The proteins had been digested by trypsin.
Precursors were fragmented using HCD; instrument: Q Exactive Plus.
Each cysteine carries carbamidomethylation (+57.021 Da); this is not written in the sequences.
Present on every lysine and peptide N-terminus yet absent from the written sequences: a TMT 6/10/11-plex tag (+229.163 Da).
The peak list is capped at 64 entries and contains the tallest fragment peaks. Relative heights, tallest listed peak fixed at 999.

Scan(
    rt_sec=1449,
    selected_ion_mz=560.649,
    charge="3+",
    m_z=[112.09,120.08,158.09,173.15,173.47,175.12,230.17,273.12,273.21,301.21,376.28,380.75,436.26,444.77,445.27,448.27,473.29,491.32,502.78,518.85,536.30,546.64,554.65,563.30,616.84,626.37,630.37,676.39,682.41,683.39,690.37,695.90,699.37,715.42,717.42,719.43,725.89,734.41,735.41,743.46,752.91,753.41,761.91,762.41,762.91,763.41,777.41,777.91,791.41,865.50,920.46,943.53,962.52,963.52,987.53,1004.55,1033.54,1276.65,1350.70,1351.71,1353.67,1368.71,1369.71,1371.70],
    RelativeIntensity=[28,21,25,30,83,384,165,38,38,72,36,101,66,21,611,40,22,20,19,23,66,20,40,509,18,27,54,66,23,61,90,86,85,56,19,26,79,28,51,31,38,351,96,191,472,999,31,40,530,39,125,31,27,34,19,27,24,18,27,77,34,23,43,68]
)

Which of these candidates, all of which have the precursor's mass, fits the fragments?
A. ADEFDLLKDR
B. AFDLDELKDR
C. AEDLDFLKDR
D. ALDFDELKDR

B = AFDLDELKDR. Matched b and y ions by option: 8 for A, 16 for B, 8 for C and 13 for D.

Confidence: 99%
Peak annotations: 112.09 (Imm-R-NH3) | 120.08 (Imm-F) | 158.09 (y1-NH3) | 175.12 (y1) | 230.17 (intact tag) | 273.12 (y2-NH3) | 273.21 (a1) | 301.21 (b1) | 380.75 (y4^2) | 436.26 (y5-H2O^2) | 445.27 (y5^2) | 448.27 (b2) | 473.29 (internal-KD) | 502.78 (y6^2) | 554.65 (precursor-H2O^3) | 563.30 (b3) | 616.84 (y8^2) | 630.37 (y3-NH3) | 676.39 (b4) | 690.37 (y9^2) | 695.90 (b8^2) | 715.42 (internal-DELK) | 743.46 (y4-NH3) | 753.41 (b9^2) | 763.41 (a5) | 791.41 (b5) | 920.46 (b6) | 987.53 (y6-NH3) | 1004.55 (y6) | 1033.54 (b7)